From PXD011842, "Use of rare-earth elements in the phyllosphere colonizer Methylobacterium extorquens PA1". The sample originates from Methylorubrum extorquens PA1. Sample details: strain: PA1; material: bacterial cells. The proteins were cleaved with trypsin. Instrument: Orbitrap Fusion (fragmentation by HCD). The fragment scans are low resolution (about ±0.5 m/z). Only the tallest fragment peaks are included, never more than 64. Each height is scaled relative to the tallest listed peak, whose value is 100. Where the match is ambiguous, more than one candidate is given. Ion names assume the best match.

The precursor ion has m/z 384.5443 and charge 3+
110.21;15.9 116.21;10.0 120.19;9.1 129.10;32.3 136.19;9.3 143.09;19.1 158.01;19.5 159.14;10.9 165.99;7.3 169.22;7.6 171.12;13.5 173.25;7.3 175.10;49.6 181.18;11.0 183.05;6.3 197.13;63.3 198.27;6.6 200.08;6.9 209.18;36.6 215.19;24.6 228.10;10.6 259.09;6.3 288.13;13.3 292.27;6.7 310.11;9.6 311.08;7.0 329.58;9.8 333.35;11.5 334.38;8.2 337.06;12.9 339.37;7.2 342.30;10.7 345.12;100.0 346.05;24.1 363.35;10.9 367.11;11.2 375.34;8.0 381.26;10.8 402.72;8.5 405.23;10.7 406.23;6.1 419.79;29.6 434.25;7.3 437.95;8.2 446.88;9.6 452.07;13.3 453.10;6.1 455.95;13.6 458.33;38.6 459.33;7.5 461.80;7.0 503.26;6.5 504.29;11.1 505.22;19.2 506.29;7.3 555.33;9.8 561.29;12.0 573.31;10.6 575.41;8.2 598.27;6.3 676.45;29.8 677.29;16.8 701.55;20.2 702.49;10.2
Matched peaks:
  110.21 H immonium
  173.25 y(3)^2
  175.10 y(1)
  215.19 a(2)
  288.13 y(2)
  345.12 y(3)
  419.79 y(7)^2
  458.33 y(4)
  459.33 y(4) M+1
  573.31 y(5)
  701.55 y(6)
  702.49 y(6) M+1
Peptide: EIAHQDIGLR, probability 99%
Modified residues: none
Elemental formula: C49H82N16O16
Monoisotopic mass: 1150.6095 Da
Backbone bonds with an ion: 7 of 9
Species: Methylorubrum extorquens
Measured neutral mass: 1150.611 Da